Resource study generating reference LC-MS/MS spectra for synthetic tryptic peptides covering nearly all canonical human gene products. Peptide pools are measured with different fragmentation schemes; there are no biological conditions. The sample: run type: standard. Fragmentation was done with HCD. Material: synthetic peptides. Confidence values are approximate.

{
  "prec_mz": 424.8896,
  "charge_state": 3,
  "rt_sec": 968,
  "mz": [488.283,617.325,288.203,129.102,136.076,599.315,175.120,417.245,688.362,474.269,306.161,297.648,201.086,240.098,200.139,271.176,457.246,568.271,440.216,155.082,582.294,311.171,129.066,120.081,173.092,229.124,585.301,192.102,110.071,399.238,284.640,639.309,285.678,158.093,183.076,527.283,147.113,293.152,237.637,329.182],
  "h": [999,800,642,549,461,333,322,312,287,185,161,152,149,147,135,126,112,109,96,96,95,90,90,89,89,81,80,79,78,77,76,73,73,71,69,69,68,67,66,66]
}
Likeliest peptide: AKEQQAEAELR (0.98)
Modifications: none; Calculated monoisotopic mass: 1271.6470 Da; Precursor mass error: -0.0 ppm
Peak identities: 158.093 is y1-NH3+, 173.092 is AE-CO internal, 175.120 is y1+, 183.076 is AE-H2O internal, 200.139 is b2+, 201.086 is AE internal, 229.124 is b4++, 271.176 is y2-NH3+, 284.640 is b5-NH3++, 288.203 is y2+, 293.152 is b5++, 311.171 is b3-H2O+, 329.182 is b3+, 399.238 is y3-H2O+, 417.245 is y3+, 440.216 is b4-NH3+, 488.283 is y4+, 568.271 is b5-NH3+, 585.301 is b5+, 599.315 is y5-H2O+, 617.325 is y5+, 639.309 is b6-NH3+, 688.362 is y6+